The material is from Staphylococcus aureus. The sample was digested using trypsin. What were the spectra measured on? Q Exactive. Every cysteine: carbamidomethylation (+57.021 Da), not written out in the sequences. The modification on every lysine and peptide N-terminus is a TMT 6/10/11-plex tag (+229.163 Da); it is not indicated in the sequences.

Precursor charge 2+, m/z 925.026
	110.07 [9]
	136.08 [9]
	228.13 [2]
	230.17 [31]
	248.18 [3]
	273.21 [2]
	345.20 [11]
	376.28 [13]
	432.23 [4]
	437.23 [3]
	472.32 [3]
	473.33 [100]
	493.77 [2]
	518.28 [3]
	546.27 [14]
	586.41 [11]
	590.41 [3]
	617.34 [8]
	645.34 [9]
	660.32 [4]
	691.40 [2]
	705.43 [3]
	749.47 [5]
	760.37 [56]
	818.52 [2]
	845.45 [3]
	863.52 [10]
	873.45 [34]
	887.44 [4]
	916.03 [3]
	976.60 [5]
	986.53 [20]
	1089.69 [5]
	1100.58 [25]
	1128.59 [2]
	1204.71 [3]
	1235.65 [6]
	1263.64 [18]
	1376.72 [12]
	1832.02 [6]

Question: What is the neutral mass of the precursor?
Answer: Evaluating 2 × (m/z − 1.00728) gives 1848.037 Da.

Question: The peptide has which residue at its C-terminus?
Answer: K (lysine).

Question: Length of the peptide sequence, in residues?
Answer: 12 residues long.

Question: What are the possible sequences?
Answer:
1) DSNVDLINYLPK: confident

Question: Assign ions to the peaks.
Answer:
| m/z | ion |
|---|---|
| 376.28 | y1 |
| 473.33 | y2 |
| 586.41 | y3 |
| 749.47 | y4 |
| 863.52 | y5 |
| 976.60 | y6 |
| 1089.69 | y7 |
| 1204.71 | y8 |
| 345.20 | b1 |
| 432.23 | b2 |
| 546.27 | b3 |
| 645.34 | b4 |
| 760.37 | b5 |
| 873.45 | b6 |
| 986.53 | b7 |
| 1100.58 | b8 |
| 1263.64 | b9 |
| 1376.72 | b10 |
| 518.28 | a3 |
| 617.34 | a4 |
| 845.45 | a6 |
| 1235.65 | a9 |
| 916.03 | precursor-H2O++ |
| 228.13 | int. IN |
| 136.08 | Imm-Y |
| 230.17 | cleaved tag |